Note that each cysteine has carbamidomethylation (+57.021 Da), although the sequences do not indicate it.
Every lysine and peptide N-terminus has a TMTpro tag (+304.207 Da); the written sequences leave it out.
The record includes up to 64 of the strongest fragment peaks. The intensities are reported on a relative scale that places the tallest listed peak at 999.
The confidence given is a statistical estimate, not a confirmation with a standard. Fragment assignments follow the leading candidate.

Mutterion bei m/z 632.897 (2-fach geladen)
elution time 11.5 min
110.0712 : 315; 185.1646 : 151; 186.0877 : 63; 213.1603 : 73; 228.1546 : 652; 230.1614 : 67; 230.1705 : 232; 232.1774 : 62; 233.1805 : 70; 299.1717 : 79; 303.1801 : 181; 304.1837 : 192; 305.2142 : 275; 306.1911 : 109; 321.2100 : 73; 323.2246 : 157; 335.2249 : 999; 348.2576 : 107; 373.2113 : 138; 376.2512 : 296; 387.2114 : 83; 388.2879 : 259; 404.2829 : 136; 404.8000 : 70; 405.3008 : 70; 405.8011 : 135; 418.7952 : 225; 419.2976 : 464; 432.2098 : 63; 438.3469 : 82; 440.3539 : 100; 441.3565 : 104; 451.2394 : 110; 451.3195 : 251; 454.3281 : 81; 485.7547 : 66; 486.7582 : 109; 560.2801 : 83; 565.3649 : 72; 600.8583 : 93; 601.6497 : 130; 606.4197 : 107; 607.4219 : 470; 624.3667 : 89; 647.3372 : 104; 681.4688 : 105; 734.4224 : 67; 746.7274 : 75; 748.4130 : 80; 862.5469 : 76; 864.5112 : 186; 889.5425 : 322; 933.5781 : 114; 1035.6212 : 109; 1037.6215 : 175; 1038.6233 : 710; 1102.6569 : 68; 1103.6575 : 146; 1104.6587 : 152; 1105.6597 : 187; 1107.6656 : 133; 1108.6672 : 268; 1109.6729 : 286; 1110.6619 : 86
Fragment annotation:
- y6, 889.54
- b1, 376.25
- intact tag, 305.21
- y1, 451.32
- a1, 348.26
- y2, 565.36
First choice: APGVANK
Assignment confidence: probable, 85%
Modified residues: only the fixed ones
Chemical formula: C44[13C]14H99N11[15N]4O15
Intensity explained: 12%
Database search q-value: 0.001
From protein: Coxsackievirus and adenovirus receptor homolog (Cxadr, P97792)
Location: 125-131
Taxon: Mus musculus
Order not fixed by the main ion series: P2-A5

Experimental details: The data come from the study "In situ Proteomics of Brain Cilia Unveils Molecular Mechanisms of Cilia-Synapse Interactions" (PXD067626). This sample is of Mus musculus origin. Conditions of this sample: extract: streptavidin-enriched biotinylated proteins; fraction: fraction 6. The protein sample was treated with trypsin for digestion. Fragmentation type: HCD.